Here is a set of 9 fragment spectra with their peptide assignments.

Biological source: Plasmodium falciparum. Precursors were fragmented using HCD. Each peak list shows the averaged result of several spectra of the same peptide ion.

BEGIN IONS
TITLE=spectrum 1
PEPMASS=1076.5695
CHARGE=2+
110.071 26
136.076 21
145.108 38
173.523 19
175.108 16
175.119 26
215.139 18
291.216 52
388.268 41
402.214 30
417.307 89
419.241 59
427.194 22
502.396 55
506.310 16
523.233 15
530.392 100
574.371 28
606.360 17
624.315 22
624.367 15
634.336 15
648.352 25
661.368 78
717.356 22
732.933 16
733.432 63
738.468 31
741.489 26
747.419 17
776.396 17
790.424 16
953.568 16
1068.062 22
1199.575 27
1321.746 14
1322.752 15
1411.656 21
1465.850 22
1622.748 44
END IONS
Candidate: [iTRAQ4plex]-K[iTRAQ4plex]IPNPDFFEDLEPFR
ID confidence: confident
Ion assignments:
175.119 y1 +R
419.241 y3 +PF
661.368 y5 +LE
776.396 y6 +D
1199.575 y9 +FFE
1411.656 y11 +PD
1622.748 y13 +PN
417.307 b1 +[iTRAQ4plex]-K[iTRAQ4plex]
530.392 b2 +I
741.489 b4 +PN
953.568 b6 +PD
402.214 y3-NH3
502.396 a2
1068.062 prec-NH3²⁺
145.108 cleaved tag

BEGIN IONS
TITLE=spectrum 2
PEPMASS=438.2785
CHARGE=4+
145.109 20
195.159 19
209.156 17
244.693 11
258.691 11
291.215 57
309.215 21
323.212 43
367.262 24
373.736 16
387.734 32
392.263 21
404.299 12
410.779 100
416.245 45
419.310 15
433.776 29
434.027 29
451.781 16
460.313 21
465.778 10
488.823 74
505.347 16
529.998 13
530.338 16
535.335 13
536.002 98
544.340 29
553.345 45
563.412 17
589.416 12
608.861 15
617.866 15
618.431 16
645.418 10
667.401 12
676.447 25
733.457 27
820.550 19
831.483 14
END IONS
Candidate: [iTRAQ4plex]-K[iTRAQ4plex]VEEGVSGLK[iTRAQ4plex]K[iTRAQ4plex]
ID confidence: confident
Ion assignments:
291.215 y1 +K[iTRAQ4plex]
563.412 y2 +K[iTRAQ4plex]
367.262 y4²⁺ +GL
820.550 y5 +S
410.779 y5²⁺
460.313 y6²⁺ +V
488.823 y7²⁺ +G
553.345 y8²⁺ +E
617.866 y9²⁺ +E
667.401 y10²⁺ +V
209.156 b1²⁺ +[iTRAQ4plex]-K[iTRAQ4plex]
258.691 b2²⁺ +V
645.418 b3 +E
323.212 b3²⁺
387.734 b4²⁺ +E
831.483 b5 +G
416.245 b5²⁺
465.778 b6²⁺ +V
544.340 y8-H2O²⁺
608.861 y9-H2O²⁺
433.776 prec-H2O⁴⁺
434.027 prec-NH3⁴⁺
530.338 int(SGLK[iTRAQ4plex])
145.109 cleaved tag

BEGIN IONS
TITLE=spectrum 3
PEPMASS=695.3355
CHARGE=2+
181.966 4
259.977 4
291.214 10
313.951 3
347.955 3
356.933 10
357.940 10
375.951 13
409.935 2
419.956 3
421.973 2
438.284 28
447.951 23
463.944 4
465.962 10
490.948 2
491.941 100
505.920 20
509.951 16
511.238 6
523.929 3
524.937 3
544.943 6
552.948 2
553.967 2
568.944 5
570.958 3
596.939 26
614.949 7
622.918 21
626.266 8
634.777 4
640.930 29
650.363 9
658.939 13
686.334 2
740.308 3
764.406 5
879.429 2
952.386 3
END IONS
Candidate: [iTRAQ4plex]-HNDDNPDFK[iTRAQ4plex]
ID confidence: confident
Ion assignments:
291.214 y1 +K[iTRAQ4plex]
438.284 y2 +F
650.363 y4 +PD
764.406 y5 +N
879.429 y6 +D
511.238 b3 +[iTRAQ4plex]-HND
626.266 b4 +D
740.308 b5 +N
952.386 b7 +PD
686.334 prec-H2O²⁺

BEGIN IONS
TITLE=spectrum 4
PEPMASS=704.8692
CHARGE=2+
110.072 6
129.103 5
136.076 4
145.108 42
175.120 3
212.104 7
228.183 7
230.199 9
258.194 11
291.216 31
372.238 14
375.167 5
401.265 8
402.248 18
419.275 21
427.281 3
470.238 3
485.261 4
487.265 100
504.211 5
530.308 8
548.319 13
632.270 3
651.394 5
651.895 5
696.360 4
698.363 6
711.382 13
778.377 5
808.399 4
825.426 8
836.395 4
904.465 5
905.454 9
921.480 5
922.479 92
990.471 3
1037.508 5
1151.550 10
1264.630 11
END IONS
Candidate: [iTRAQ4plex]-INDPNYEQK[iTRAQ4plex]
ID confidence: confident
Ion assignments:
291.216 y1 +K[iTRAQ4plex]
419.275 y2 +Q
548.319 y3 +E
711.382 y4 +Y
825.426 y5 +N
922.479 y6 +P
1037.508 y7 +D
1151.550 y8 +N
258.194 b1 +[iTRAQ4plex]-I
372.238 b2 +N
487.265 b3 +D
698.363 b5 +PN
990.471 b7 +YE
401.265 y2-H2O
402.248 y2-NH3
530.308 y3-H2O
808.399 y5-NH3
904.465 y6-H2O
905.454 y6-NH3
470.238 b3-NH3
230.199 a1
696.360 prec-NH3²⁺
212.104 int(PN)
375.167 int(PNY)
504.211 int(PNYE)
632.270 int(PNYEQ)
136.076 immonium Y
145.108 cleaved tag

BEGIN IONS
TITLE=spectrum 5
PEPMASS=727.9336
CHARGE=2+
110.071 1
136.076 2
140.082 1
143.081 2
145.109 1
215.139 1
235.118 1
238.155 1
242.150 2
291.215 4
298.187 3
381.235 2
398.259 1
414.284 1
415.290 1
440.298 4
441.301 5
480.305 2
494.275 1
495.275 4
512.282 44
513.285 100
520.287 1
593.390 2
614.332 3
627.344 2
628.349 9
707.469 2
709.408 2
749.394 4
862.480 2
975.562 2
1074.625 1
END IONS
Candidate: [iTRAQ4plex]-HVVLIPSIYNR
ID confidence: fairly confident
Ion assignments:
749.394 y6
862.480 y7 +I
975.562 y8 +L
1074.625 y9 +V
381.235 b2 +[iTRAQ4plex]-HV
480.305 b3 +V
593.390 b4 +L
110.071 immonium H
136.076 immonium Y
145.109 cleaved tag

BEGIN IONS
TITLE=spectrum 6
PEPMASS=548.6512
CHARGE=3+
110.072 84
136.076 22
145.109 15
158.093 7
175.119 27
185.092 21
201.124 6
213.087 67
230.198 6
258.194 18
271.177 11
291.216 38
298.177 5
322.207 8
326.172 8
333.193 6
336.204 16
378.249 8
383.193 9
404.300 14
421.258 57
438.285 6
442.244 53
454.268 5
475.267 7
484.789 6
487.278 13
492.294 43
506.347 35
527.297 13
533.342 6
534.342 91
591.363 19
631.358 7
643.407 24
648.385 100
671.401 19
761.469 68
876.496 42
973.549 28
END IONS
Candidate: [iTRAQ4plex]-LYLHPDIGVGFLR
ID confidence: confident
Ion assignments:
175.119 y1 +R
492.294 y4 +GFL
591.363 y5 +V
648.385 y6 +G
761.469 y7 +I
876.496 y8 +D
973.549 y9 +P
487.278 y9²⁺
258.194 b1 +[iTRAQ4plex]-L
421.258 b2 +Y
534.342 b3 +L
671.401 b4 +H
336.204 b4²⁺
442.244 b6²⁺ +PD
527.297 b8²⁺ +IG
158.093 y1-NH3
271.177 y2-NH3
475.267 y4-NH3
631.358 y6-NH3
230.198 a1
506.347 a3
643.407 a4
185.092 int(PD-CO)
213.087 int(PD)
326.172 int(PDI)
383.193 int(PDIG)
110.072 immonium H
136.076 immonium Y
145.109 cleaved tag

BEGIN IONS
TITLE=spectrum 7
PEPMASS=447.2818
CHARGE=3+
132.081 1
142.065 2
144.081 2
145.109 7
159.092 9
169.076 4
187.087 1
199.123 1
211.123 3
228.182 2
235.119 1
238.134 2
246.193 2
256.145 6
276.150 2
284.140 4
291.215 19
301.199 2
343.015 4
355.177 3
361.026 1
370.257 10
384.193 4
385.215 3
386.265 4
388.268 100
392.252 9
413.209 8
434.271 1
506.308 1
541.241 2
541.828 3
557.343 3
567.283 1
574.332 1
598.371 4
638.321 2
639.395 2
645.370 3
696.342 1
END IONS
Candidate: [iTRAQ4plex]-LAIDYGK[iTRAQ4plex]K[iTRAQ4plex]
ID confidence: fairly confident
Ion assignments:
291.215 y1 +K[iTRAQ4plex]
392.252 y4²⁺ +YGK[iTRAQ4plex]
506.308 y6²⁺ +ID
541.828 y7²⁺ +A
557.343 b4
145.109 cleaved tag

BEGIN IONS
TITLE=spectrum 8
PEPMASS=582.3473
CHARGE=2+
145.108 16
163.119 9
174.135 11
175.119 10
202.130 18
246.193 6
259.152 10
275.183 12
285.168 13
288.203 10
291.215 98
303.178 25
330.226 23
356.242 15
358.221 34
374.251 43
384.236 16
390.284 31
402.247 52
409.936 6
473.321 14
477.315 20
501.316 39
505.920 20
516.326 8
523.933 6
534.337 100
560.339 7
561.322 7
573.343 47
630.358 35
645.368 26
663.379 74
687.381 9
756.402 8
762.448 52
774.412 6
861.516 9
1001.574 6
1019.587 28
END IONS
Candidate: [iTRAQ4plex]-GTVVEGSVK[iTRAQ4plex]
ID confidence: confident
Ion assignments:
291.215 y1 +K[iTRAQ4plex]
390.284 y2 +V
477.315 y3 +S
534.337 y4 +G
663.379 y5 +E
762.448 y6 +V
861.516 y7 +V
202.130 b1 +[iTRAQ4plex]-G
303.178 b2 +T
402.247 b3 +V
501.316 b4 +V
630.358 b5 +E
687.381 b6 +G
774.412 b7 +S
516.326 y4-H2O
645.368 y5-H2O
285.168 b2-H2O
384.236 b3-H2O
756.402 b7-H2O
174.135 a1
275.183 a2
374.251 a3
473.321 a4
573.343 prec-H2O²⁺
145.108 cleaved tag

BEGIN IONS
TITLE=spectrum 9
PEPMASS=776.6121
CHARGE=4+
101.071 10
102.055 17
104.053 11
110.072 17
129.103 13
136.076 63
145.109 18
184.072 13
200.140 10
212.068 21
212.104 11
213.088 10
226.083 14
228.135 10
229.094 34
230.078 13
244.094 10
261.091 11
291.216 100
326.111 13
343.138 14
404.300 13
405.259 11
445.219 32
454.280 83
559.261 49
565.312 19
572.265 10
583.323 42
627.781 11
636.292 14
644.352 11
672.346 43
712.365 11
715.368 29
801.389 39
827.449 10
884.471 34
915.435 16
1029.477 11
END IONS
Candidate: [iTRAQ4plex]-GQDNLENNNQVNNNYDTQGIMEYK[iTRAQ4plex]
ID confidence: fairly confident
Ion assignments:
291.216 y1 +K[iTRAQ4plex]
454.280 y2 +Y
583.323 y3 +E
827.449 y5 +IM
884.471 y6 +G
445.219 b3 +[iTRAQ4plex]-GQD
559.261 b4 +N
672.346 b5 +L
801.389 b6 +E
915.435 b7 +N
1029.477 b8 +N
565.312 y3-H2O
644.352 a5
200.140 int(NL-CO)
228.135 int(NL)
229.094 int(NN)
230.078 int(DN)
244.094 int(QD)
261.091 int(ME)
343.138 int(NNN)
101.071 immonium Q
102.055 immonium E
104.053 immonium M
136.076 immonium Y
145.109 cleaved tag